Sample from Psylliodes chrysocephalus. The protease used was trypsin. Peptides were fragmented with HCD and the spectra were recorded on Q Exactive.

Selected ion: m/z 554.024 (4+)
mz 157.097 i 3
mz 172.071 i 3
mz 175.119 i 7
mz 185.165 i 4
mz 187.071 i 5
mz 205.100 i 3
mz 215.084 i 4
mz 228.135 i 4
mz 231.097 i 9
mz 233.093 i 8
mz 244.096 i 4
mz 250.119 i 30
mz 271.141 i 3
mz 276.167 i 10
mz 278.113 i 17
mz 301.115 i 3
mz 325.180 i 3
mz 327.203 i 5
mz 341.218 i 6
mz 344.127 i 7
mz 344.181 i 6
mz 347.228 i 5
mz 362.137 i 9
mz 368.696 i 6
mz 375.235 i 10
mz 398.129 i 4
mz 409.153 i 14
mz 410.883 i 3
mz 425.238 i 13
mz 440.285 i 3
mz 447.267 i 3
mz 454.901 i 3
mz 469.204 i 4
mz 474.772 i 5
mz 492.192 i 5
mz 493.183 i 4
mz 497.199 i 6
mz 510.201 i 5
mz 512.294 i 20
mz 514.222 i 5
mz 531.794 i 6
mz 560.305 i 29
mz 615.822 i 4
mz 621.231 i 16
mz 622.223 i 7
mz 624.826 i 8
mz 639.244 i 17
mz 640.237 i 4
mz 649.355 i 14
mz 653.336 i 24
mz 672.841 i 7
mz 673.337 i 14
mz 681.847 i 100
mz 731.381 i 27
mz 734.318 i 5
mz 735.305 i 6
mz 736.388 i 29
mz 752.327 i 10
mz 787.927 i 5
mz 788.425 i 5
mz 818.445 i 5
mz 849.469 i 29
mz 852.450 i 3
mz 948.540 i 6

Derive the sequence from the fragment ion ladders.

Neutral precursor mass: 2212.067 Da, from m/z 554.024 at charge 4+.

y series, reading in from the C-terminus, initial value water plus a proton (19.018):
y1 175.119: +156.101 = R
y2 276.167: +101.048 = T
y3 375.235: +99.068 = V
y4 512.294: +137.059 = H
y5 649.355: +137.061 = H
y6 736.388: +87.033 = S
y7 849.469: +113.081 = L/I
y8 948.540: +99.071 = V
From the final y ion to the full peptide (MH+): 1264.53 = a gap of unknown composition

The b series is read from the N-terminus and starts from a proton (1.007):
b2 278.113: +277.106 = possibly N + Y (order not shown)
b3 409.153: +131.040 = M
b4 510.201: +101.048 = T
b5 639.244: +129.043 = E
b6 752.327: +113.083 = L/I

From b 752.327, y 948.540 and the neutral mass: 513.21 = a gap of unknown composition

Reading, N- to C-terminus: [277.106]MTEL[513.21]VLSHHVTR (unresolved stretches are given as masses). L is written for L/I.

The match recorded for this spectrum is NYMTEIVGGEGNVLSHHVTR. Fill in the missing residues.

277.106 Da is NY, whose residues add up to 277.106.
513.21 Da is VGGEGN, whose residues add up to 513.218.
The whole peptide comes to 2212.070 Da, against 2212.067 measured.

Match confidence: 0.99
Fragment assignments: 157.097 = VG internal, 172.071 = GN internal, 175.119 = y_1, 187.071 = GE internal, 205.100 = MT-CO internal, 215.084 = MT-H2O internal, 231.097 = TE internal, 233.093 = MT internal, 250.119 = a_2, 271.141 = GNV internal, 276.167 = y_2, 278.113 = b_2, 301.115 = EGN internal, 325.180 = y_5++, 327.203 = NVL internal, 344.127 = MTE-H2O internal, 344.181 = TEI internal, 362.137 = MTE internal, 368.696 = y_6++, 375.235 = y_3, 409.153 = b_3, 425.238 = y_7++, 454.901 = y_13+++, 474.772 = y_8++, 492.192 = b_4-H2O, 510.201 = b_4, 512.294 = y_4, 531.794 = y_9++, 560.305 = y_10++, 615.822 = y_11-H2O++, 621.231 = b_5-H2O, 622.223 = b_5-NH3, 624.826 = y_11++, 639.244 = b_5, 649.355 = y_5, 653.336 = y_12++, 672.841 = y_13-H2O++, 673.337 = y_13-NH3++, 681.847 = y_13++, 731.381 = y_14++, 734.318 = b_6-H2O, 735.305 = b_6-NH3, 736.388 = y_6, 752.327 = b_6, 787.927 = y_15++, 788.425 = y_15++ M+1, 849.469 = y_7, 852.450 = y_16++, 948.540 = y_8